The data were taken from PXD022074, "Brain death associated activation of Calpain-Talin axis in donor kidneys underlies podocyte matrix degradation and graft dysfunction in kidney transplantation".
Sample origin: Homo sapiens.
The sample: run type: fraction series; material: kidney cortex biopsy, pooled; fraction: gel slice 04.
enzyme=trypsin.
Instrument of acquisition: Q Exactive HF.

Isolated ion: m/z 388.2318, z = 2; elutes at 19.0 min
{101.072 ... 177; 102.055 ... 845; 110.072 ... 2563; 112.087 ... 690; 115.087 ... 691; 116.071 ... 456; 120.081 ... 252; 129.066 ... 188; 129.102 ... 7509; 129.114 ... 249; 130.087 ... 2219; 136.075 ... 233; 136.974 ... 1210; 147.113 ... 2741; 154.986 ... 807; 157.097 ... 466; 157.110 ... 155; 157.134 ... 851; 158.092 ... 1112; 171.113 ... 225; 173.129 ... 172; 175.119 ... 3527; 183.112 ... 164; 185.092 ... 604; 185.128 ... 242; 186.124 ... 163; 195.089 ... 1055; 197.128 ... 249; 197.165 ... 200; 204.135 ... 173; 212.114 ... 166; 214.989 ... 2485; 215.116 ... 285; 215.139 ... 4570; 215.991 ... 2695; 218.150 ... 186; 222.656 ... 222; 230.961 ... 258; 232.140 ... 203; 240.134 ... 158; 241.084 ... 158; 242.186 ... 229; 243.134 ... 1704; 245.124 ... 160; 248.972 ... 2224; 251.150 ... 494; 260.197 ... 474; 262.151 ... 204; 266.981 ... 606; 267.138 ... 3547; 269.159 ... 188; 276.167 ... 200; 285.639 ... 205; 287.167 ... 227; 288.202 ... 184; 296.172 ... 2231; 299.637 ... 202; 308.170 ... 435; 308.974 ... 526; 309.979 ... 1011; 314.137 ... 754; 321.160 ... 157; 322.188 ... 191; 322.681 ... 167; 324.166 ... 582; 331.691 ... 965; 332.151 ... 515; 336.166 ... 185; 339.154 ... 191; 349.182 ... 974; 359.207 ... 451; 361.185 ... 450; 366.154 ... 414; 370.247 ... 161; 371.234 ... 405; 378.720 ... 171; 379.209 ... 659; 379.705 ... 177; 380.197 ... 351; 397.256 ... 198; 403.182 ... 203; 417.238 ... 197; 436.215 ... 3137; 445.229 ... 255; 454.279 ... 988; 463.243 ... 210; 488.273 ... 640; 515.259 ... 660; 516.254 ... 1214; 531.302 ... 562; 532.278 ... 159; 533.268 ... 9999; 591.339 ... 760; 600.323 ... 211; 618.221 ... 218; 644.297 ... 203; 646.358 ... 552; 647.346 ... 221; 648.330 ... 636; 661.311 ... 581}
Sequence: LAHGHLK (prob. 99%)
PTMs: none; Share of listed intensity explained: 26%; Taxon: Homo sapiens; Precursor neutral mass: 774.449 Da
Annotation:
imm H	110.072
y1-18	129.102
y1-17	130.087
y1	147.113
a2	157.134
b2	185.128
y2-18	242.186
y2	260.197
y5^2	296.172
b3	322.188
y6^2	331.691
b4	379.209
y3	397.256
y4	454.279
y5	591.339